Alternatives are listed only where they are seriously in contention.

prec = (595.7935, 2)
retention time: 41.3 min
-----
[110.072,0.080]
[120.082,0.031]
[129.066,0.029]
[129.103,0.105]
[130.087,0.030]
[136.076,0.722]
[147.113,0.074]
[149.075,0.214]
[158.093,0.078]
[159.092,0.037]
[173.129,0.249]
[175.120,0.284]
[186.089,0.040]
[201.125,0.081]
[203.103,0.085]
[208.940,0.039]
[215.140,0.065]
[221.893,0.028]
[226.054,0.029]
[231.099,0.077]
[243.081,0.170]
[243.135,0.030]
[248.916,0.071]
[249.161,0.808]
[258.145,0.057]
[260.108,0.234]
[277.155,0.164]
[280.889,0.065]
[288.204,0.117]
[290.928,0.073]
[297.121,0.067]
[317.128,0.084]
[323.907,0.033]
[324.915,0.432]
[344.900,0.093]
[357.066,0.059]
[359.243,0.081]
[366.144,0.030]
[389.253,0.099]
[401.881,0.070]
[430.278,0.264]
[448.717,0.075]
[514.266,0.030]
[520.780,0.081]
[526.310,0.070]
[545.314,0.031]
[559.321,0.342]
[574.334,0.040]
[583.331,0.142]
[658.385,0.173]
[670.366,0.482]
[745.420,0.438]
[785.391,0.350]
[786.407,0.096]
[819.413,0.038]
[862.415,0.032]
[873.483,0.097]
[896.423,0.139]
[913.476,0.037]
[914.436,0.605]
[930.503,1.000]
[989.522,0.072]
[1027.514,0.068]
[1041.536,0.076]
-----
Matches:
1) MQGQSVEAALR as its M+1 isotope (probable)
Mods: none
Intensity explained: 36%
Backbone bonds with an ion: 9 of 10
Precursor neutral mass: 1189.572 Da (M+1 peak)
Fragment assignments: {"y9": 930.50, "y7": 745.42, "y5": 559.32, "y1": 175.12, "y4": 430.28, "b2": 260.11, "y6": 658.39, "b2-NH3": 243.08, "y2": 288.20, "y8": 873.48, "b3": 317.13, "y3": 359.24, "y10-H2O^2": 520.78, "y1-NH3": 158.09, "y10-NH3": 1041.54, "y9-NH3": 913.48}

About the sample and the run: The origin of the sample is Homo sapiens. The peptides come from proteins digested with trypsin. Ions fragmented via HCD.